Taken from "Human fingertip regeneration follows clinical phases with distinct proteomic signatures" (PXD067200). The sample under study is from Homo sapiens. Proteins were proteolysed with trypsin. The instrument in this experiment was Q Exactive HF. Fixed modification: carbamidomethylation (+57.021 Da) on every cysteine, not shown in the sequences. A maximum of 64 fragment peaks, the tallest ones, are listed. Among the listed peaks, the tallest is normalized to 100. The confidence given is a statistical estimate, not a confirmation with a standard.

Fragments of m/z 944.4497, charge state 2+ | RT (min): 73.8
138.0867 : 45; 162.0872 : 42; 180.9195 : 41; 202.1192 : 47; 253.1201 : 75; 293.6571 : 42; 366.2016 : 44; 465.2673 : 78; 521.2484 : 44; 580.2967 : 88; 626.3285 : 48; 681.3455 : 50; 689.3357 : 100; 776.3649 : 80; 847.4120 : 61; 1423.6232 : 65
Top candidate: (+26)-PEIVDTCSLASPASVCR
Confidence: 0.90
Mods: an acetaldehyde adduct on the N-terminus
Calculated monoisotopic mass: 1886.8866 Da
Explained intensity: 72%
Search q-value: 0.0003
Neutral mass: 1886.885 Da
Ion assignments: b2 (253.1201) | b3 (366.2016) | b4 (465.2673) | y4 (521.2484) | b5 (580.2967) | b6 (681.3455) | y6 (689.3357) | y7 (776.3649) | y8 (847.4120) | y13 (1423.6232)